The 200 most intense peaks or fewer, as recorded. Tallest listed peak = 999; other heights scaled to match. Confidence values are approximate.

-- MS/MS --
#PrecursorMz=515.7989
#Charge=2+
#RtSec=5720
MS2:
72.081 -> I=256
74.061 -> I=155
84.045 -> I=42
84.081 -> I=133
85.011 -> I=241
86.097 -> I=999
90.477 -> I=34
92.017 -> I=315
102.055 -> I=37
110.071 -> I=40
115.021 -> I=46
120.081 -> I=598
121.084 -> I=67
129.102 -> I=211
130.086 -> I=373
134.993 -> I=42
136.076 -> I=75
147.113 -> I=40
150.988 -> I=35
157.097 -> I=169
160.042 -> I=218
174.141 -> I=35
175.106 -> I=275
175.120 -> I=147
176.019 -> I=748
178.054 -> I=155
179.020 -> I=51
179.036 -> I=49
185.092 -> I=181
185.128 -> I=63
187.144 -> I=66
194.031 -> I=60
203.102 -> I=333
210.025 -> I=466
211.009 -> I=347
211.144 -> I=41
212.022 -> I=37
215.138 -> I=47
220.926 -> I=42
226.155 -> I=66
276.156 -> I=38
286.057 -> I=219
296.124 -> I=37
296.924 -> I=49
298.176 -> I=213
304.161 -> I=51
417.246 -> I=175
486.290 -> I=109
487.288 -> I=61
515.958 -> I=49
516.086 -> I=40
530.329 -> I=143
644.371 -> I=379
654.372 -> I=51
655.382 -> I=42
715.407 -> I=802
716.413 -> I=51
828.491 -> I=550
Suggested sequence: TTIANLIER
Confidence: 0.99
Modified residues: none | Elemental formula: C44H79N13O15 | Calculated mass: 1029.5819 Da | Mass error: +1.3 ppm | Explained intensity: 45% | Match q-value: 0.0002 | Order not fixed by the main ion series: none
Fragment annotation:
m/z 74.061: a1+
m/z 84.045: immonium E-H2O
m/z 86.097: immonium L/I
m/z 102.055: immonium E
m/z 175.106: a2+
m/z 175.120: y1+
m/z 185.092: b2-H2O+
m/z 185.128: internal IA
m/z 187.144: internal TI-CO
m/z 203.102: b2+
m/z 215.138: internal TI
m/z 298.176: b3-H2O+
m/z 304.161: y2+
m/z 417.246: y3+
m/z 530.329: y4+
m/z 644.371: y5+
m/z 715.407: y6+
m/z 716.413: y6+ isotope
m/z 828.491: y7+

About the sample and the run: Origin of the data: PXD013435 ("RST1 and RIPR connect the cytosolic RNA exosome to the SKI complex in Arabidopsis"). Sample origin: Arabidopsis thaliana. The sample: strain: Col-0; material: flower buds. enzyme=trypsin. For these measurements the instrument was Q Exactive.